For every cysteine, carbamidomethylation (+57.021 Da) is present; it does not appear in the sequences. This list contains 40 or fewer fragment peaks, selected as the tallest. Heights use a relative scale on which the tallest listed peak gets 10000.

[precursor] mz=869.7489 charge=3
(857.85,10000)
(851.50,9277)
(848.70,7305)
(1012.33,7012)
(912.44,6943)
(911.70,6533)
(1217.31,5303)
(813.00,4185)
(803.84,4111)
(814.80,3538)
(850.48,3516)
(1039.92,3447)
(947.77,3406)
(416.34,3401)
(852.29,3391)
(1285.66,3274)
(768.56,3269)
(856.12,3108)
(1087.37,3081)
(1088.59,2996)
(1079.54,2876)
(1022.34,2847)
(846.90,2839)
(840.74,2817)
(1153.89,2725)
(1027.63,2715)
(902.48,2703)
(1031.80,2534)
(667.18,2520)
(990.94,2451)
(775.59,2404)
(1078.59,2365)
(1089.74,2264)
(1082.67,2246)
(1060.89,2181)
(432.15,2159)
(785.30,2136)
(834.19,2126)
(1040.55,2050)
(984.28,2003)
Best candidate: NANDGISIAQTAEGAM(+15.99)NESTSILQR
Assignment confidence: 90%
Close rivals: n/a
Modified residues: oxidation on M16 | Elemental formula: C104H175N33O43S | Theoretical neutral mass: 2606.2242 Da | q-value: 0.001 | Protein: Flagellin A (flaA, P0C6C3) | Residues: 67-91 | Precursor neutral mass: 2606.225 Da
Marked peaks:
* 416.34 = y3
* 785.30 = b8
* 902.48 = b18 2+
* 984.28 = b10
* 1012.33 = y19 2+
* 1039.92 = b21 2+
* 1217.31 = b24 2+
* 1285.66 = b13

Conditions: The specimen is from Vibrio cholerae. The study asks how the rhomboid-like protease rhombosortase (RssP) affects the release of GlyGly-CTERM proteins such as the serine protease VesB by Vibrio cholerae. Culture supernatants of wild type and an rssP::kan insertion mutant grown in LB were pooled from three experiments, separated by SDS-PAGE into ten gel segments and compared by spectral counting. Pooled culture supernatants (20 µg protein) run on 10% Bis-Tris gel, cut into ten segments, reduced, alkylated, trypsin-digested; nanoLC-MS/MS on NanoAcquity with LTQ Orbitrap Velos, data-dependent top-15 acquisition. The protein sample was treated with trypsin for digestion. The instrument in this experiment was LTQ Orbitrap Velos. The fragment scans are low resolution (about ±0.5 m/z).